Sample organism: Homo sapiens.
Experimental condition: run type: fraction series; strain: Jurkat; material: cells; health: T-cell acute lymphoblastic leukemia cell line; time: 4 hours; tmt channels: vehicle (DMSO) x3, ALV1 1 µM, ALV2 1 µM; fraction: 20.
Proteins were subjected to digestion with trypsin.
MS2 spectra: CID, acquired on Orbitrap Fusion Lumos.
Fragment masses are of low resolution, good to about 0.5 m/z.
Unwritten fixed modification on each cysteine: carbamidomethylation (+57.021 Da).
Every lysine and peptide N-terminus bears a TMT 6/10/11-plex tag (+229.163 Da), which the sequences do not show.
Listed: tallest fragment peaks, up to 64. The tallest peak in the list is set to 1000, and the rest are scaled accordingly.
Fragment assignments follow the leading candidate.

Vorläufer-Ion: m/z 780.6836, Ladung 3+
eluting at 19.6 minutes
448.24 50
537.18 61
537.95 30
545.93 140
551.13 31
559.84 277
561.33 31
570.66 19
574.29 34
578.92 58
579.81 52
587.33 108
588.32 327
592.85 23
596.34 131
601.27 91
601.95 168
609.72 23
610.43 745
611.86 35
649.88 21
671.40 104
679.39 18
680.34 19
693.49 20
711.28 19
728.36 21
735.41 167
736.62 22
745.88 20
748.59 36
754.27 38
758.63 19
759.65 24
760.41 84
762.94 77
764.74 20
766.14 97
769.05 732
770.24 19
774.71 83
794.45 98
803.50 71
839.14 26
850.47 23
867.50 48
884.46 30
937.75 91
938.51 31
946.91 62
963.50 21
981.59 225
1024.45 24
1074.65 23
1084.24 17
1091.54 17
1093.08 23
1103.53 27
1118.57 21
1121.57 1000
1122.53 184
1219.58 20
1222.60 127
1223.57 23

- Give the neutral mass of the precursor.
  2339.029 Da, which is the difference m/z − 1.00728 multiplied by 3.

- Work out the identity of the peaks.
  y3 +WSR at 448.24, y6 +ASE at 735.41, y7 +D at 850.47, y9 +SS at 1024.45, y10 +P at 1121.57, y10++ at 561.33, y11 +T at 1222.60, y11++ at 611.86, b4 at 679.39, b6 +ST at 867.50, b7 +N at 981.59, b8 +H at 1118.57, b8++ at 559.84, b9 +T at 1219.58, b9++ at 610.43, b12++ +PSS at 745.88, b13++ +D at 803.50, b14++ +A at 839.14, y10-H2O at 1103.53, y12-H2O++ at 671.40, b7-H2O at 963.50, b9-H2O++ at 601.27, b13-H2O++ at 794.45, prec-H2O+++ at 774.71, y10 isotope at 1122.53, y11 isotope at 1223.57

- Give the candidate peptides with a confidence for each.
  TTSCSTNHTPSSDASEWSR
ID confidence: firm, 99%